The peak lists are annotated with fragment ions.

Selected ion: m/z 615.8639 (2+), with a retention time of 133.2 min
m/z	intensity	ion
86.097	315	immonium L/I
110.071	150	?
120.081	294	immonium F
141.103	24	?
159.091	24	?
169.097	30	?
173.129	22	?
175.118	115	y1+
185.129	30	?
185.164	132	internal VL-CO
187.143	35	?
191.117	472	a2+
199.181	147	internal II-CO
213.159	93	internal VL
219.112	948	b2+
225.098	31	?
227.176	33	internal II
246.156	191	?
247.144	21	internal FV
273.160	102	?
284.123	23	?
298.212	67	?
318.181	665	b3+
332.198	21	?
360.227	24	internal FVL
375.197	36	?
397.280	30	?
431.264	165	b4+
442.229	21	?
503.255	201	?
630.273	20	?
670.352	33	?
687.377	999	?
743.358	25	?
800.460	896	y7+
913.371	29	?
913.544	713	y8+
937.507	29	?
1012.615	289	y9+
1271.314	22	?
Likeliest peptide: AFVLDVIIGQR
Chance of being right: 0.90
Mods: none; Chemical formula: C57H95N15O15; Monoisotopic mass: 1229.7132 Da; Precursor mass error: +0.0 ppm; Matched intensity: 71%; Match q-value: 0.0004; Precursor neutral mass: 1229.713 Da

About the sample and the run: The protease here was trypsin. Measurements were performed with Q Exactive Plus as the instrument.